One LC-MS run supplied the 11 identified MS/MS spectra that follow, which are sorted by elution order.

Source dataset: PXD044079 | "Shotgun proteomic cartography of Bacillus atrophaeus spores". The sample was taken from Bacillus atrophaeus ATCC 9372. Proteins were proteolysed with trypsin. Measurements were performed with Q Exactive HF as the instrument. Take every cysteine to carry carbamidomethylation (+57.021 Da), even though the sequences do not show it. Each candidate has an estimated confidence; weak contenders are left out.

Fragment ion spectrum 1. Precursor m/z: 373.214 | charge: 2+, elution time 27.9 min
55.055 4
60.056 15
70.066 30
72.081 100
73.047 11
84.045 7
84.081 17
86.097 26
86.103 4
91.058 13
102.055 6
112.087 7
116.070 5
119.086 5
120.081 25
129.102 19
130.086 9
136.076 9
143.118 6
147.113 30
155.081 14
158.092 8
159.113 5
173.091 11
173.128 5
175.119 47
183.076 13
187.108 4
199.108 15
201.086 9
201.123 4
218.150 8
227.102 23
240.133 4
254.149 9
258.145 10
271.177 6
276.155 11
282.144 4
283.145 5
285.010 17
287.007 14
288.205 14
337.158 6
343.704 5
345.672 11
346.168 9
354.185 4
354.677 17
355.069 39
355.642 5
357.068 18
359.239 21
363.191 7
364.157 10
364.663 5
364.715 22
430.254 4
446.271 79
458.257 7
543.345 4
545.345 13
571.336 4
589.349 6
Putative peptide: EAVSAIR (0.99)
Molecular formula: C31H56N10O11
Matched intensity: 43%
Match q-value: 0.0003
Assignments:
mz,ion
72.081,imm. V
84.045,imm. E-H2O
86.097,imm. L/I
102.055,a(1)
112.087,imm. R-NH3
158.092,y(1)-NH3
173.091,a(2)
175.119,y(1)
183.076,b(2)-H2O
201.086,b(2)
240.133,int(AVS-H2O)
258.145,int(AVS)
271.177,y(2)-NH3
282.144,b(3)-H2O
288.205,y(2)
359.239,y(3)
446.271,y(4)
545.345,y(5)

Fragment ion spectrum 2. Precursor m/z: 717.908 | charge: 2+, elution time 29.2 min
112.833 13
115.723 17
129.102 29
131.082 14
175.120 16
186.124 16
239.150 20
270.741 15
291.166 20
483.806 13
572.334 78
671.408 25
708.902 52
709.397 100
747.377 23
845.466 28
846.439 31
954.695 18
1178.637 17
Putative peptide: QKQEHLVPLASGK (0.90)
Molecular formula: C63H107N19O19
Matched intensity: 81%
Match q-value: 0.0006
Assignments:
mz,ion
129.102,y(1)-H2O
186.124,y(2)-H2O
239.150,b(2)-H2O
291.166,y(3)
572.334,y(6)
671.408,y(7)
708.902,prec-H2O^2
709.397,prec-NH3^2
747.377,b(6)-NH3
845.466,b(7)-H2O
846.439,b(7)-NH3
1178.637,y(11)

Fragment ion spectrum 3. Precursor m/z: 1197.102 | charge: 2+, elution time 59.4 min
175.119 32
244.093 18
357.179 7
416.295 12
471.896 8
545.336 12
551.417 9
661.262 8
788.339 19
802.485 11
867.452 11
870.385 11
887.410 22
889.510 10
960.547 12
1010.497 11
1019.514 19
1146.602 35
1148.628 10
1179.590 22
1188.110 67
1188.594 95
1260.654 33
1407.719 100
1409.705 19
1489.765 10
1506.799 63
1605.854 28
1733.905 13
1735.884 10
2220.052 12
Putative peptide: ENISSEQVVFNGEASKEEIKR (0.99)
Molecular formula: C101H165N29O38
Matched intensity: 85%
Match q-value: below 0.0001
Assignments:
mz,ion
175.119,y(1)
244.093,b(2)
357.179,b(3)
416.295,y(3)
545.336,y(4)
788.339,b(7)
802.485,y(6)
867.452,y(15)^2
870.385,b(8)-NH3
887.410,b(8)
889.510,y(7)
960.547,y(8)
1010.497,y(18)-NH3^2
1146.602,y(10)
1188.110,prec-H2O^2
1188.594,prec-NH3^2
1260.654,y(11)
1407.719,y(12)
1489.765,y(13)-NH3
1506.799,y(13)
1605.854,y(14)
1733.905,y(15)

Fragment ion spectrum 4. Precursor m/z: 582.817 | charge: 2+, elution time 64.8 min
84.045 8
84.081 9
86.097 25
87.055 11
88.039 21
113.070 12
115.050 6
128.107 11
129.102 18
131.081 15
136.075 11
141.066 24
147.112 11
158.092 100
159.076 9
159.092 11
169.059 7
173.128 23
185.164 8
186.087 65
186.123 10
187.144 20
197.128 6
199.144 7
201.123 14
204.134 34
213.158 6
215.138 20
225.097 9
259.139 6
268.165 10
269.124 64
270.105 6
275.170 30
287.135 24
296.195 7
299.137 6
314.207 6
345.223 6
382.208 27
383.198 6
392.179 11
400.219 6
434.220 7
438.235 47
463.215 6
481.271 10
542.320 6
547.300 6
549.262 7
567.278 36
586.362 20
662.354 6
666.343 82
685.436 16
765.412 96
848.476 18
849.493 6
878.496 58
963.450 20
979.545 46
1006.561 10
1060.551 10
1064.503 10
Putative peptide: NATLVVEYAGK (0.99)
Molecular formula: C52H85N13O17
Matched intensity: 75%
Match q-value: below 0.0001
Assignments:
mz,ion
84.045,imm. E-H2O
84.081,imm. K-NH3
86.097,imm. L/I
87.055,a(1)
129.102,y(1)-H2O
136.075,imm. Y
147.112,y(1)
158.092,a(2)
169.059,b(2)-NH3
185.164,int(LV-CO)
186.087,b(2)
186.123,y(2)-H2O
187.144,int(TL-CO)
197.128,int(TL-H2O)
199.144,int(VV)
204.134,y(2)
213.158,int(LV)
215.138,int(TL)
259.139,a(3)
269.124,b(3)-H2O
270.105,b(3)-NH3
275.170,y(3)
287.135,b(3)
296.195,int(TLV-H2O)
314.207,int(TLV)
382.208,b(4)-H2O
392.179,int(VEY)
400.219,b(4)
438.235,y(4)
463.215,int(VEYA)
481.271,b(5)-H2O
549.262,y(5)-H2O
567.278,y(5)
666.343,y(6)
765.412,y(7)
878.496,y(8)
979.545,y(9)

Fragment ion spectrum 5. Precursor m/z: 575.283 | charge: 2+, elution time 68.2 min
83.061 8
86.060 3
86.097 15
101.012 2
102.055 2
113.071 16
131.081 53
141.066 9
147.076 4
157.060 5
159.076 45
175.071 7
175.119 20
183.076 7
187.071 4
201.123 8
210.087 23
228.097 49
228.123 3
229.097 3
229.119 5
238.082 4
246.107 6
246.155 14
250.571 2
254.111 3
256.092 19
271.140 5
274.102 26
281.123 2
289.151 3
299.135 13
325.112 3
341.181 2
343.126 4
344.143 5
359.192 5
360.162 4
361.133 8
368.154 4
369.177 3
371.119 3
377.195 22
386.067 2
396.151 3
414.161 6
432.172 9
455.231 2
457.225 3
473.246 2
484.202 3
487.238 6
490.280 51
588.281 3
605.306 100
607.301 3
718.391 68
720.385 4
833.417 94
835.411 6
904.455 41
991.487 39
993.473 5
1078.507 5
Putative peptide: ASSADIDLMAR (0.99)
Molecular formula: C46H80N14O18S
Matched intensity: 83%
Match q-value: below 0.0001
Assignments:
mz,ion
86.097,imm. L/I
131.081,a(2)
141.066,b(2)-H2O
147.076,int(SS-CO)
157.060,int(SS-H2O)
159.076,b(2)
175.071,int(SS)
175.119,y(1)
187.071,int(AD)
201.123,int(DI-CO)
228.097,b(3)-H2O
229.119,int(DI)
246.107,b(3)
246.155,y(2)
256.092,int(SAD-H2O)
274.102,int(SAD)
299.135,b(4)-H2O
344.143,int(DID)
361.133,int(SSAD)
377.195,y(3)
414.161,b(5)-H2O
432.172,b(5)
487.238,y(9)-H2O^2
490.280,y(4)
588.281,y(5)-NH3
605.306,y(5)
718.391,y(6)
833.417,y(7)
904.455,y(8)
991.487,y(9)

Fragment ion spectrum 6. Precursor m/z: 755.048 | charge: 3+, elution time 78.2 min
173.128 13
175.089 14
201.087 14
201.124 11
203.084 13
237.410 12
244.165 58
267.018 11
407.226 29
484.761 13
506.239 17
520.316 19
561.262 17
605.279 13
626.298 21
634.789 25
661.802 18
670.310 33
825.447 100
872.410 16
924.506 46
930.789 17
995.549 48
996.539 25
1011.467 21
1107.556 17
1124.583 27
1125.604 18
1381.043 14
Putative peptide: EKHGTEITDQEAVAYALYPK (0.90)
Molecular formula: C101H155N25O34
Matched intensity: 72%
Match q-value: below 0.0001
Assignments:
mz,ion
201.087,int(EA)
244.165,y(2)
407.226,y(3)
506.239,b(9)^2
520.316,y(4)
561.262,b(10)-H2O^2
634.789,b(11)^2
661.802,b(12)-NH3^2
670.310,b(12)^2
825.447,y(7)
872.410,b(16)^2
924.506,y(8)
995.549,y(9)
1011.467,b(9)
1107.556,y(10)-NH3
1124.583,y(10)

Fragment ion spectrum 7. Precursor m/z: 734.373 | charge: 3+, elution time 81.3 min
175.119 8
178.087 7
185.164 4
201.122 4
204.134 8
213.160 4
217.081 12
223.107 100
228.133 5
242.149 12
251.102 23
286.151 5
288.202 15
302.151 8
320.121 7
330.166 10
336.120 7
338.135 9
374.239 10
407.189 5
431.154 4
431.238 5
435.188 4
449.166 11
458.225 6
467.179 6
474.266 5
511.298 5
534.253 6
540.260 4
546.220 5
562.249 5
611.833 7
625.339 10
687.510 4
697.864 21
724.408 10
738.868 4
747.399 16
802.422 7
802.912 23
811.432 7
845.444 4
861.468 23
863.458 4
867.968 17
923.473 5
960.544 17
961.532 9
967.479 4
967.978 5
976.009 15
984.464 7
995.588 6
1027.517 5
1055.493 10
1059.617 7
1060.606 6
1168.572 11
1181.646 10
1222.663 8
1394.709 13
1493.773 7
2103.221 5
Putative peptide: SYSELQVGDYVVHVNHGIGK (0.99)
Molecular formula: C98H149N27O31
Matched intensity: 74%
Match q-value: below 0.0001
Assignments:
mz,ion
204.134,y(2)
217.081,int(SE)
223.107,a(2)
228.133,int(QV)
242.149,int(LQ)
251.102,b(2)
320.121,b(3)-H2O
330.166,int(SEL)
336.120,int(GDY)
338.135,b(3)
374.239,y(4)
431.238,y(8)^2
435.188,int(VGDY)
449.166,b(4)-H2O
458.225,int(SELQ)
467.179,b(4)
511.298,y(5)
562.249,b(5)-H2O
611.833,y(11)^2
625.339,y(6)
697.864,y(13)^2
724.408,y(7)
747.399,y(14)^2
802.422,y(15)-H2O^2
802.912,y(15)-NH3^2
811.432,y(15)^2
861.468,y(8)
867.968,y(16)^2
923.473,y(17)-H2O^2
960.544,y(9)
967.479,y(18)-NH3^2
967.978,y(18)-NH3^2 M+1
976.009,y(18)^2
1059.617,y(10)
1222.663,y(11)
1394.709,y(13)
1493.773,y(14)

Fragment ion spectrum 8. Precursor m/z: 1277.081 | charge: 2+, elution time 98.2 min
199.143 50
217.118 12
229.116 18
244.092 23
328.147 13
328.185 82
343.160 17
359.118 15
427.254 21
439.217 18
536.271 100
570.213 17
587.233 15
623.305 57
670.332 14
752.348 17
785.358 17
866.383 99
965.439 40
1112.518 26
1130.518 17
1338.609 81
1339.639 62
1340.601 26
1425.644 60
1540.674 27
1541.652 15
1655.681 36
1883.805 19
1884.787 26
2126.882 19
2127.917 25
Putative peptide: VVEVNEDLDDSPEFVNESPYEK (0.99)
Molecular formula: C111H165N25O44
Matched intensity: 79%
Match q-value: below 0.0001
Assignments:
mz,ion
199.143,b(2)
229.116,int(VE)
244.092,int(NE)
328.185,b(3)
343.160,int(EVN)
359.118,int(NED)
427.254,b(4)
439.217,y(3)
536.271,y(4)
623.305,y(5)
670.332,b(6)
752.348,y(6)
785.358,b(7)
866.383,y(7)
965.439,y(8)
1112.518,y(9)
1338.609,y(11)
1425.644,y(12)
1540.674,y(13)
1655.681,y(14)
1883.805,y(16)
2126.882,y(18)

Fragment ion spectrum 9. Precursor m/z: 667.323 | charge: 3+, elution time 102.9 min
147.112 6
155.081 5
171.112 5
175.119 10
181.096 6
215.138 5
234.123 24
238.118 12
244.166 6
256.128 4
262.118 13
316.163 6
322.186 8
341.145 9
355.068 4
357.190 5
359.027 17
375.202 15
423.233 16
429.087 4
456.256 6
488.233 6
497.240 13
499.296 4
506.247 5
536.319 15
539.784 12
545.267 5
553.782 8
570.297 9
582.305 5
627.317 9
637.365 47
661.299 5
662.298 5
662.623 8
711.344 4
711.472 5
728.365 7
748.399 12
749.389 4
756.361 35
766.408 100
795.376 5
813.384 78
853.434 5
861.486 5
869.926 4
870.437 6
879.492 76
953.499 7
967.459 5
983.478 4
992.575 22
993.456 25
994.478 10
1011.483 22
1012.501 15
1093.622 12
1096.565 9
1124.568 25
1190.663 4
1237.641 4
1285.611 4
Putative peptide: NFLPGADCLSTIECFKK (0.90)
Molecular formula: C88H138N22O27S2
Matched intensity: 21%
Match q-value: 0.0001
Assignments:
mz,ion
147.112,y(1)
234.123,a(2)
262.118,b(2)
341.145,int(PGAD)
357.190,b(3)-H2O
375.202,b(3)
582.305,y(4)
711.344,y(5)
813.384,y(14)^2
869.926,y(15)^2
1012.501,y(8)

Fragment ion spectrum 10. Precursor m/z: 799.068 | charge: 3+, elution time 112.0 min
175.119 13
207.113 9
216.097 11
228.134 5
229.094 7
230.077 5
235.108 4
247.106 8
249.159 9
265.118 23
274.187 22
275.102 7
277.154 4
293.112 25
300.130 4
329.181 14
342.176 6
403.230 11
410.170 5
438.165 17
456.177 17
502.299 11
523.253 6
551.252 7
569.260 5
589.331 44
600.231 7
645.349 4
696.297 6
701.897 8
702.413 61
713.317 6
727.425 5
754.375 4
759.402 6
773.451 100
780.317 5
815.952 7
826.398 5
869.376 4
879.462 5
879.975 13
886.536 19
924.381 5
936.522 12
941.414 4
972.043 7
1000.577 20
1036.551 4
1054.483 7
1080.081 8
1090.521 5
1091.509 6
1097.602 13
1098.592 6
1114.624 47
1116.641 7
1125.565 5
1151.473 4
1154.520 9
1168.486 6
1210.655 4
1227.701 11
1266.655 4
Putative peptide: EYYINDAGNQINNLALSVEVR (0.99)
Molecular formula: C104H163N29O36
Matched intensity: 70%
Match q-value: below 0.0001
Assignments:
mz,ion
175.119,y(1)
228.134,int(IN)
229.094,int(NN)
230.077,int(ND)
249.159,int(YI-CO)
265.118,a(2)
274.187,y(2)
275.102,b(2)-H2O
277.154,int(YI)
293.112,b(2)
300.130,int(GNQ)
342.176,int(INN)
403.230,y(3)
438.165,b(3)-H2O
456.177,b(3)
502.299,y(4)
551.252,b(4)-H2O
569.260,b(4)
589.331,y(5)
702.413,y(6)
773.451,y(7)
780.317,b(6)-H2O
886.536,y(8)
1000.577,y(9)
1097.602,y(10)-NH3
1114.624,y(10)
1151.473,b(10)-NH3
1168.486,b(10)
1227.701,y(11)

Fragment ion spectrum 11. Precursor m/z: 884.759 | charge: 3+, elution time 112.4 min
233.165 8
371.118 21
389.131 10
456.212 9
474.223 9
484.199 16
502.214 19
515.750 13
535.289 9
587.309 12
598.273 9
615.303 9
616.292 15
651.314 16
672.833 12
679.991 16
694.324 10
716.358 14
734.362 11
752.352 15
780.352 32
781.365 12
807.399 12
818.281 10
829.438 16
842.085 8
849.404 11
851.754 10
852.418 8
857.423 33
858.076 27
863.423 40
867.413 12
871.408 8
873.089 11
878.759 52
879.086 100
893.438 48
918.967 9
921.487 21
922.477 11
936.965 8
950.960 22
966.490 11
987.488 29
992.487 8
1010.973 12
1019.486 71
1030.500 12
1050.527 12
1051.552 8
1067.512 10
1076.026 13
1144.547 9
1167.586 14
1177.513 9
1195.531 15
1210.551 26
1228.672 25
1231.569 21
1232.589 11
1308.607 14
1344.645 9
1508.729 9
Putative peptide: ESGDLIHDAQELISNHLETVM(ox)ER (0.99)
Molecular formula: C110H178N32O42S
Matched intensity: 67%
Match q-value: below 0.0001
Assignments:
mz,ion
371.118,b(4)-H2O
389.131,b(4)
474.223,a(5)
484.199,b(5)-H2O
502.214,b(5)
515.750,y(8)^2
598.273,b(11)^2
615.303,b(6)
616.292,y(10)^2
651.314,y(5)
672.833,y(11)^2
716.358,y(6)-CH4SO
752.352,b(7)
780.352,y(6)
829.438,y(7)-CH4SO
849.404,y(14)-NH3^2
863.423,prec-CH4SO^3
871.408,b(16)-H2O^2
878.759,prec-H2O^3
879.086,prec-NH3^3
893.438,y(7)
936.965,b(17)^2
950.960,y(16)^2
987.488,y(17)-CH4SO^2
992.487,b(18)-H2O^2
1010.973,y(17)-NH3^2
1019.486,y(17)^2
1030.500,y(8)
1067.512,y(18)-NH3^2
1076.026,y(18)^2
1144.547,y(9)
1177.513,b(11)-H2O
1195.531,b(11)
1231.569,y(10)
1308.607,b(12)
1344.645,y(11)
1508.729,b(14)